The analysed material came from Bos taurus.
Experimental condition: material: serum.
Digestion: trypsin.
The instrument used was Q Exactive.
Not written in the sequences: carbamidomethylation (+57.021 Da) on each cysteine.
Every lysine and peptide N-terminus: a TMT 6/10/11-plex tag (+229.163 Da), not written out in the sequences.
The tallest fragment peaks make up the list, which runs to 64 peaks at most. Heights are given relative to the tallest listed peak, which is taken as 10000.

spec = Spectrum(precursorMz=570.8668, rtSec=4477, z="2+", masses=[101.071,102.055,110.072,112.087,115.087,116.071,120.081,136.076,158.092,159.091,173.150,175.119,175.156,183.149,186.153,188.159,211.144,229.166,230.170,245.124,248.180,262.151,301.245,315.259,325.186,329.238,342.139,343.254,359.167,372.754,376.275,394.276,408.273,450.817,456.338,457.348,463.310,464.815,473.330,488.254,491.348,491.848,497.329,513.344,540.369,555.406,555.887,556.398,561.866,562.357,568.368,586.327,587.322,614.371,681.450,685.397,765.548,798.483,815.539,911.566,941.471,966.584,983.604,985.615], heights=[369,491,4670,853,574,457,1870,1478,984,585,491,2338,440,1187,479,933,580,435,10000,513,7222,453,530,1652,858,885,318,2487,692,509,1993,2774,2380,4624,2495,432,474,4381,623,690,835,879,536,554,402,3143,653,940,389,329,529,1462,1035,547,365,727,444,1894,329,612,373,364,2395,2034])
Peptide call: IIVPLNSR
Confidence in the match: confident, 99%
Chemical formula: C49[13C]4H94N13[15N]O13
Calculated monoisotopic mass: 1139.7229 Da
Mass error: -3.4 ppm
Share of listed intensity explained: 36%
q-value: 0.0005
Protein match: Joining chain of multimeric IgA and IgM (JCHAIN, A0AAA9SFD8)
Position in protein: 119-126
Precursor neutral mass: 1139.719 Da
Fragment matches: 112.087 imm. R-NH3 | 158.092 y1-NH3 | 175.119 y1 | 230.170 tag ion | 245.124 y2-NH3 | 262.151 y2 | 315.259 a1 | 325.186 int. PLN | 343.254 b1 | 359.167 y3-NH3 | 456.338 b2 | 555.406 b3 | 561.866 precursor-H2O²⁺ | 562.357 precursor-NH3²⁺ | 586.327 y5 | 685.397 y6 | 765.548 b5 | 798.483 y7